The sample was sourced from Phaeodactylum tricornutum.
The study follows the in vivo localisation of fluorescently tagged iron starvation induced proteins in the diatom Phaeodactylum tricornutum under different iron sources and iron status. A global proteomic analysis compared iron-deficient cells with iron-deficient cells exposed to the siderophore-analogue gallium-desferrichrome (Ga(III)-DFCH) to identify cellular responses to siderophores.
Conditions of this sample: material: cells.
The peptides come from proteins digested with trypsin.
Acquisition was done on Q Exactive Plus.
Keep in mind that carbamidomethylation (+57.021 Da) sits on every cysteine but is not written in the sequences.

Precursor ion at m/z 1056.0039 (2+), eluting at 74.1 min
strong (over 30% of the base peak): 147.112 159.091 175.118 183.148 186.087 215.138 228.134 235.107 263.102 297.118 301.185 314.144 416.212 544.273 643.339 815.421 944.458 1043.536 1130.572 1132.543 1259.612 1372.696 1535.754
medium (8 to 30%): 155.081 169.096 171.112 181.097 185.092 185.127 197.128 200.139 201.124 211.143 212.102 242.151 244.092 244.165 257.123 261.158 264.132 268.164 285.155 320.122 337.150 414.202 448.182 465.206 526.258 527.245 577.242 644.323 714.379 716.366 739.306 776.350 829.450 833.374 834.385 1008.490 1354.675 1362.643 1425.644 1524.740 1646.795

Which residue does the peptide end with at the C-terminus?
That is lysine (K).

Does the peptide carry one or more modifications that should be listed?
No, none.

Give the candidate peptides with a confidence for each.
#1 DFGQQYLESVETAVQDGPK | high, 99%

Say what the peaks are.
147.112 [y1], 155.081 [int. GP], 171.112 [int. AV], 186.087 [int. GQ], 200.139 [int. VQ-CO], 228.134 [int. VQ], 235.107 [a2], 244.092 [int. QD], 244.165 [y2], 257.123 [int. QQ], 263.102 [b2], 301.185 [y3], 314.144 [int. GQQ], 320.122 [b3], 416.212 [y4], 448.182 [b4], 526.258 [y5-H2O], 527.245 [y5-NH3], 544.273 [y5], 643.339 [y6], 714.379 [y7], 739.306 [b6], 815.421 [y8], 834.385 [b7-H2O], 944.458 [y9], 1043.536 [y10], 1130.572 [y11], 1259.612 [y12], 1354.675 [y13-H2O], 1372.696 [y13], 1535.754 [y14], 1646.795 [y15-NH3]

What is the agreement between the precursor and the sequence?
Theoretical m/z = 1056.0000, thus error = +3.7 ppm.

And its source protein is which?
MPN domain-containing protein (PTTT1_LOCUS38460, A0A8J9X525), residues 122 to 140.

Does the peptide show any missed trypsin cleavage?
Zero.

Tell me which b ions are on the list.
b2, b3, b4 and b6.